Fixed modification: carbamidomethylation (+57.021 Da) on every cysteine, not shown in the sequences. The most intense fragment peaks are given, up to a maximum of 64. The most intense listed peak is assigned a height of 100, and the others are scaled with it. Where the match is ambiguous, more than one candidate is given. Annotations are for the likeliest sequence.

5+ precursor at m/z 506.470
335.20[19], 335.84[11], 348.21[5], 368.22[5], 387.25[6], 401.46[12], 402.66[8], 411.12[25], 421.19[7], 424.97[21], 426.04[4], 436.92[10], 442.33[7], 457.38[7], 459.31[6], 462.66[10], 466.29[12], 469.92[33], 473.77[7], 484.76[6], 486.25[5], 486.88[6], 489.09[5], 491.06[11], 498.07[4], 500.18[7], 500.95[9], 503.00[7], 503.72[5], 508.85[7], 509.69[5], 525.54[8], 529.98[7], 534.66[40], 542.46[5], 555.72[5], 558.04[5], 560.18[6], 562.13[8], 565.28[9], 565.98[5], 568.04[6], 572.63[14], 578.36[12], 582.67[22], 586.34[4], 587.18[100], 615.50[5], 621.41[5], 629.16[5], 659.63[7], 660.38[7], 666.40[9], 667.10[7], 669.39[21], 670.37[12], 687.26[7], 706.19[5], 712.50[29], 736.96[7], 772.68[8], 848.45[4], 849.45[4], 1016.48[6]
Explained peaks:
mz,ion
442.33,y4
1016.48,y10
736.96,y14++
666.40,y20+++
848.45,b9
578.36,b12++
424.97,b9++ or y12+++
Match: ALPIHTSAGHAVTQKPSSTTTTGKH
Certainty: 0.90
Matched intensity: 9% | Bond coverage: 6 of 24 | Source protein: Stress-induced protein 1 (sip-1, Q20363) | Position in protein: 135-159 | Organism: Caenorhabditis elegans | Observed mass: 2527.314 Da | Residues whose order the peaks leave open: A1-H5, T6-G9, H10-A11, T13-K15, P16-T21, T22-H25

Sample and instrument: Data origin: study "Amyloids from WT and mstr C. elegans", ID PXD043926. The sample was taken from Caenorhabditis elegans. Conditions of this sample: strain: N2; genotype: wild type; material: whole worms; time: young adult; extract: amyloid enrichment (water-recovered, NaCl-precipitated insoluble fraction). The proteins had been digested by trypsin. Which instrument and fragmentation? Orbitrap Fusion Lumos and HCD. MS2 resolution: low (0.5 m/z tolerance).